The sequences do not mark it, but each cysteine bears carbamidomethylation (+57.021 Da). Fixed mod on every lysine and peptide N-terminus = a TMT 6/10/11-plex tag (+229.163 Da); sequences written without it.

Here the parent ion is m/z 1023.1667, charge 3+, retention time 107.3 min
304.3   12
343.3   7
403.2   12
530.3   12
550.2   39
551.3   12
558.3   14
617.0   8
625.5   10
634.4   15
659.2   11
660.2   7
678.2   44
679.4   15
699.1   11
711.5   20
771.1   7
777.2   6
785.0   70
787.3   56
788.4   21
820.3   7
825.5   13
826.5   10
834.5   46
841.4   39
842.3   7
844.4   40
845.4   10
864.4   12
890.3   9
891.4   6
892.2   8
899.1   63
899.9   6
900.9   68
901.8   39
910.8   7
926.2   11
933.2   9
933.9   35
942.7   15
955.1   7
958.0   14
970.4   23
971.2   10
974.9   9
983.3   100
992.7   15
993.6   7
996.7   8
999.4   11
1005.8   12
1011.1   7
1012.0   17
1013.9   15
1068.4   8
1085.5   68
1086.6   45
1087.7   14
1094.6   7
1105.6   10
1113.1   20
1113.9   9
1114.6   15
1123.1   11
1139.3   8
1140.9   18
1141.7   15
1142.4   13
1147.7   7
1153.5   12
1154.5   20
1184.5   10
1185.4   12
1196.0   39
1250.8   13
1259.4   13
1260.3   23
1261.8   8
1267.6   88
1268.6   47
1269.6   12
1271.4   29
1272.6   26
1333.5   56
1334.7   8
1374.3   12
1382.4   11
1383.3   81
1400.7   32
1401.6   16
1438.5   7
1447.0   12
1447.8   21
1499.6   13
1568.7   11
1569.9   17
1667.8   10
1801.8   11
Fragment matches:
403.2  y3+ +VER
550.2  y4+ +F
678.2  y5+ +Q
841.4  y6+ +Y
970.4  y7+ +E
1085.5  y8+ +D
1184.5  y9+ +V
1400.7  y11+ +ES
1499.6  y12+ +V
900.9  y15++ +PGF
958.0  y16++ +N
1140.9  y20++
343.3  b1+ +L
558.3  b3+ +SQ
659.2  b4+ +T
787.3  b5+ +Q
844.4  b6+ +G
1153.5  b9+ +PPD
1267.6  b10+ +N
634.4  b10++
711.5  b12++ +PG
1568.7  b13+ +F
785.0  b13++
1667.8  b14+ +V
834.5  b14++
899.1  b15++ +E
942.7  b16++ +S
1196.0  b20++
1259.4  b21++ +Q
1333.5  b22++ +F
1447.0  b24++ +VE
1068.4  y8-NH3+
825.5  b14-H2O++
530.3  a3+
551.3  y4+ 13C
679.4  y5+ 13C
788.4  b5+ 13C
842.3  y6+ 13C
845.4  b6+ 13C
1086.6  y8+ 13C
1268.6  b10+ 13C
1401.6  y11+ 13C
Top hit: LSQTQGPPDNPGFVESVDEYQFVER, very high, 99%
Modified residues: only the fixed ones | Formula: C133[13C]4H204N33[15N]O46 | Calculated monoisotopic mass: 3066.4773 Da | Explained intensity: 57% | Backbone bonds with an ion: 19 of 24 | Species: Mus musculus | Precursor neutral mass: 3066.478 Da | Order not fixed by the main ion series: S2-Q3, P7-D9, P11-G12, V23-E24

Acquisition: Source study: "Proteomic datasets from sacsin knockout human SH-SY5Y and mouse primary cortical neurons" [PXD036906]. The biological material was derived from Mus musculus. Proteolysis was carried out with trypsin. The experiment used CID for fragmentation. MS2 resolution: low (0.5 m/z tolerance).